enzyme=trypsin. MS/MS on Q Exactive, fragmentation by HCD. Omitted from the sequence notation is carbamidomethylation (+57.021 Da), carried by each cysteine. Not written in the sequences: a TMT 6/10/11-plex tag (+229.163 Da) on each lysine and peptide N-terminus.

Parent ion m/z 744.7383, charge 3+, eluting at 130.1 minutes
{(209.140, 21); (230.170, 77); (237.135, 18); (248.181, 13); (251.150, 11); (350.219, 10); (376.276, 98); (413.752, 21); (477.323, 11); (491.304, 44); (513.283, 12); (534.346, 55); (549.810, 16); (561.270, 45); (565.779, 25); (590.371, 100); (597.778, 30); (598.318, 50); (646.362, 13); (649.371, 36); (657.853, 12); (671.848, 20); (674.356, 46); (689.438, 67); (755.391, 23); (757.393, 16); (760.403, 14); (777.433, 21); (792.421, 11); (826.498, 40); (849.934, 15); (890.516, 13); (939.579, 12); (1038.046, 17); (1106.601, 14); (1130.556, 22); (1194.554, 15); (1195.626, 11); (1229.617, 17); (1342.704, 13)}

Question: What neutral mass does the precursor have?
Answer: M = (m/z − 1.00728) × 3 = 2231.193 Da.

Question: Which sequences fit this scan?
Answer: ESDIM[Oxidation]TTNGVIHVVDK
P(correct): 0.99

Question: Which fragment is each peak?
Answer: 376.276 = y1 +K; 491.304 = y2 +D; 590.371 = y3 +V; 689.438 = y4 +V; 826.498 = y5 +H; 413.752 = y5^2+; 939.579 = y6 +I; 561.270 = b3 +ESD; 674.356 = b4 +I; 1194.554 = b9; 757.393 = b5-CH4SO; 1130.556 = b9-CH4SO; 1229.617 = b10-CH4SO; 1342.704 = b11-CH4SO; 646.362 = a4; 209.140 = internal HV-CO; 237.135 = internal HV; 251.150 = internal IH; 350.219 = internal VIH; 230.170 = intact tag

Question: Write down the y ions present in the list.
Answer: y1, y2, y3, y4, y5 and y6.